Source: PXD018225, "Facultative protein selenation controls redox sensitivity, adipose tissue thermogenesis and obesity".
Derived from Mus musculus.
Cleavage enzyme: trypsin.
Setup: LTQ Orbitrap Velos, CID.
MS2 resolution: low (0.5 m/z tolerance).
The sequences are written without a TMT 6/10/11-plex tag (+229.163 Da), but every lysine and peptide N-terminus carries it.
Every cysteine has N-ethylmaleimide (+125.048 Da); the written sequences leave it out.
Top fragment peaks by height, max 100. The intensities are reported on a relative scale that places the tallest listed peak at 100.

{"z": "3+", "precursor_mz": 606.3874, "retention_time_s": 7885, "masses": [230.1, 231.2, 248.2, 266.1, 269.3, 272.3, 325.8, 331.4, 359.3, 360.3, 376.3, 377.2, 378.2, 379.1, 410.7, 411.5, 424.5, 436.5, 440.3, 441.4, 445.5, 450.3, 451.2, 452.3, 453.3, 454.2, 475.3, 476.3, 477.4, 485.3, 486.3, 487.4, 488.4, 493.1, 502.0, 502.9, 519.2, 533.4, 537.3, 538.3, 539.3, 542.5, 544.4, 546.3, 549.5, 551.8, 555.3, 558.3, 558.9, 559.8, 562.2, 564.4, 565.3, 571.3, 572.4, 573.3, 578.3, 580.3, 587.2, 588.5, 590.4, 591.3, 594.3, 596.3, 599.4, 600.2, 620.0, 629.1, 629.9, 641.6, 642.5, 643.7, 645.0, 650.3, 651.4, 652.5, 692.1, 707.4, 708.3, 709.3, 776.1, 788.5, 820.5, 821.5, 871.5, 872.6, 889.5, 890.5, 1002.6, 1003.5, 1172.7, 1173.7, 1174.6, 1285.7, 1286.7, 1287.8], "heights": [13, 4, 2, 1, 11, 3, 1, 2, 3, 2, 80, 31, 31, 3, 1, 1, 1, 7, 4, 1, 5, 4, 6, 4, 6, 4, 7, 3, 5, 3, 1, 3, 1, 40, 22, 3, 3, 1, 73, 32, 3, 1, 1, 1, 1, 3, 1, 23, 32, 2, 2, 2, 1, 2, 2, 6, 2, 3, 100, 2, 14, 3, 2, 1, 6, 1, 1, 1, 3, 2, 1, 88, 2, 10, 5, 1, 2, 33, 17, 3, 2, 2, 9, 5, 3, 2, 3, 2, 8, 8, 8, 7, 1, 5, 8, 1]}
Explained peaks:
mz,ion
889.5,y3 +KKR
1003.5,y4 +N
502.0,y4^2+
558.9,y5^2+ +L
587.2,y6^2+ +G
1286.7,y7 +L
1285.7,b7
871.5,y3-H2O
643.7,y7^2+ or b7^2+
890.5,y3 13C
1287.8,y7 13C
What it could be:
- WDLGLNKKR [very likely]
Modifications: only the fixed ones; Molecular formula: C75[13C]12H144N19[15N]3O19; Calculated mass: 1816.1292 Da; Matched intensity: 30%; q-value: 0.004; From protein: Regulator of nonsense transcripts 1 (Upf1, Q9EPU0); Residues: 328-336; Species: Mus musculus; Precursor neutral mass: 1816.140 Da